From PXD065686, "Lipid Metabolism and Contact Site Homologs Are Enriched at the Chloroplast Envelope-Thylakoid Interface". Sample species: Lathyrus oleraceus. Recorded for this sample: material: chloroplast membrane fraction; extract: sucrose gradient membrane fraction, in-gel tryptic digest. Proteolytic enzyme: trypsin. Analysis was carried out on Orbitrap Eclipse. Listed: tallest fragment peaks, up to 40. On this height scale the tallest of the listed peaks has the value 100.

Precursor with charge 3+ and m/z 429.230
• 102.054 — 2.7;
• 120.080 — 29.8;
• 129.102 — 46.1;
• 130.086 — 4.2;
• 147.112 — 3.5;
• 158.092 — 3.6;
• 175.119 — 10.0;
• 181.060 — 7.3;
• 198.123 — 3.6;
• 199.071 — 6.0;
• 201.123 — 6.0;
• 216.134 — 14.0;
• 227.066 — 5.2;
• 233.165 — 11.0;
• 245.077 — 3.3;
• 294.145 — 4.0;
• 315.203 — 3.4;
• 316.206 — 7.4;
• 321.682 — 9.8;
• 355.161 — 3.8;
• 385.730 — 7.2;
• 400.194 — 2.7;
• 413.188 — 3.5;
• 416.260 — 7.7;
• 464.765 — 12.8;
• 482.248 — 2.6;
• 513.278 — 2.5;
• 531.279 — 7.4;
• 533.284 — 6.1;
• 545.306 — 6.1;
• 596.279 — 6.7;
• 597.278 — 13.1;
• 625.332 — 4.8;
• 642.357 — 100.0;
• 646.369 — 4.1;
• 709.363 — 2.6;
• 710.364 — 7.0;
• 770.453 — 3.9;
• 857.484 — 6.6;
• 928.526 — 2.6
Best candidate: EDLASKPEQIR, probability 0.99
Bonds covered: 8 of 10; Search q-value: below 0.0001; Source protein: Elongation factor Ts, mitochondrial (EFTS, A0A9D4YQ80); Residues: 726-736; Protein's organism: Pisum sativum; Precursor neutral mass: 1284.668 Da
Assignments: 175.119 y1 +R, 416.260 y3 +QI, 545.306 y4 +E, 642.357 y5 +P, 321.682 y5(2+), 770.453 y6 +K, 385.730 y6(2+), 857.484 y7 +S, 928.526 y8 +A, 464.765 y8(2+), 245.077 b2 +ED, 158.092 y1-NH3, 625.332 y5-NH3, 227.066 b2-H2O, 102.054 a1, 198.123 int(SK-H2O), 216.134 int(SK), 355.161 int(PEQ)